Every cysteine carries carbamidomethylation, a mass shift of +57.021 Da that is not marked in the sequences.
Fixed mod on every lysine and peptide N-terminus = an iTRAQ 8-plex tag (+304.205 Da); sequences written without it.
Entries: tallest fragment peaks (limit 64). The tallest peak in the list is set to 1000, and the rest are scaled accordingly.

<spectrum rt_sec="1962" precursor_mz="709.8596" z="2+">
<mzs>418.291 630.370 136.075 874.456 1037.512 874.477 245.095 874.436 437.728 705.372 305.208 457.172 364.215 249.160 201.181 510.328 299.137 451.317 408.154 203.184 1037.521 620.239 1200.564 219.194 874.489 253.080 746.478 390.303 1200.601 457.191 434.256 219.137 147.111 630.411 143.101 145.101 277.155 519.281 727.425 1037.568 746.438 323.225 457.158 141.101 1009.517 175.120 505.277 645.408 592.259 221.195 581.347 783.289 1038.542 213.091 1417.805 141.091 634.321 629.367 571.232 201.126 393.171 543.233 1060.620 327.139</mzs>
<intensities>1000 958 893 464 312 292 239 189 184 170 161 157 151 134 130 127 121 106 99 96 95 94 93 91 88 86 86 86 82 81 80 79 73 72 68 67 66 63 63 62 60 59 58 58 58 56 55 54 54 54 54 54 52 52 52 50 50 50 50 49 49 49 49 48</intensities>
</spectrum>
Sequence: LPDPM(ox)YYIS
Confidence: 0.98
Ion assignments:
y2	219.137
b1	418.291
b3	630.370
b4	727.425
b5	874.456
b6	1037.521
b7	1200.601
y2-H2O	201.126
a1	390.303
internal PM(ox)	245.095
internal YI-CO	249.160
internal YI	277.155
internal PM(ox)Y	408.154
internal PDPM(ox)	457.172
imm. Y	136.075
whole tag	305.208

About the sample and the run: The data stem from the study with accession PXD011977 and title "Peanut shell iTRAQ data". Source species: Arachis hypogaea. Conditions of this sample: run type: fraction series; material: shell; extract: high-pH reversed-phase peptide fraction; itraq channels: mixed treatment conditions. Digestion enzyme: trypsin. Spectra from TripleTOF 5600.